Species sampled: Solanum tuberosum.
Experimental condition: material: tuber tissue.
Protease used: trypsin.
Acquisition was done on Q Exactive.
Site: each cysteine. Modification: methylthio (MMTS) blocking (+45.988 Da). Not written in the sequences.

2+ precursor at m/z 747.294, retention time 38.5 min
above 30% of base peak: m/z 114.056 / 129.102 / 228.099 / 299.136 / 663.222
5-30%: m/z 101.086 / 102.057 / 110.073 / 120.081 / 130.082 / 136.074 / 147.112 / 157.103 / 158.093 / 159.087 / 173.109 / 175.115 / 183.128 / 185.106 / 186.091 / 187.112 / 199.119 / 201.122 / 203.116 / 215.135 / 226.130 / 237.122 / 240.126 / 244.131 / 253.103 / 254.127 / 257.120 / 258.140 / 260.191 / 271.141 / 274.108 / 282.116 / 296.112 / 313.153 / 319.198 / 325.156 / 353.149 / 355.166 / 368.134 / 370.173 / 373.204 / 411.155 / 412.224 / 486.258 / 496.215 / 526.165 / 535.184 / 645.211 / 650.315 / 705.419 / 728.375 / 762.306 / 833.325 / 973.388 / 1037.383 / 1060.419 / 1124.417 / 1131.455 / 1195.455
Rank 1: (+42.01)-ANAASGM(+15.99)AVHDDCK (99%)
PTMs: acetylation on the N-terminus and oxidation on M7
Explained intensity: 62%
Cleavages seen: 11 of 13
Neutral mass: 1492.573 Da
Stretches of unproven order: G6-M7
Assignments:
| m/z | ion |
|---|---|
| 110.073 | Imm-H |
| 114.056 | b1 |
| 129.102 | y1-H2O |
| 147.112 | y1 |
| 228.099 | b2 |
| 271.141 | a3 |
| 296.112 | y2 |
| 299.136 | b3 |
| 353.149 | b4-NH3 |
| 370.173 | b4 |
| 496.215 | b6-H2O |
| 526.165 | y4 |
| 645.211 | y5-H2O |
| 663.222 | y5 |
| 762.306 | y6 |
| 833.325 | y7 |
| 973.388 | y9-CH4SO |
| 1037.383 | y9 |
| 1060.419 | y10-CH4SO |
| 1124.417 | y10 |
| 1131.455 | y11-CH4SO |
| 1195.455 | y11 |